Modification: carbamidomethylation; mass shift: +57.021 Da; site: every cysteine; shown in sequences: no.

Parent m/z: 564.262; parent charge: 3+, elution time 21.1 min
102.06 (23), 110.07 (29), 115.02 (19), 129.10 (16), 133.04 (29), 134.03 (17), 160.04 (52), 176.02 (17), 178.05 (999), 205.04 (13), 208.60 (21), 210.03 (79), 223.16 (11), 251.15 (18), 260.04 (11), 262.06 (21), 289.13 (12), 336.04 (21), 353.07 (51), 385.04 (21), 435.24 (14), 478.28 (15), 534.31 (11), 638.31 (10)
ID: HLLNCECTEVCKK (90%)
Modifications: only the fixed ones
Elemental formula: C68H115N21O23S3
Explained intensity: 11%
Bonds covered: 5 of 12
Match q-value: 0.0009
Marked peaks: 435.24 y3+, 534.31 y4+, 251.15 b2+, 478.28 b4+, 638.31 b5+, 129.10 y1-H2O+, 223.16 a2+, 102.06 immonium E, 110.07 immonium H, 133.04 immonium C(cam)

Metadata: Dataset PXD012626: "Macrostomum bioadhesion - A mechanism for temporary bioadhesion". Source species: Macrostomum lignano. Sample details: strain: DV1; material: adhesive footprints. Proteins were cut into peptides with trypsin. Setup: Q Exactive, HCD.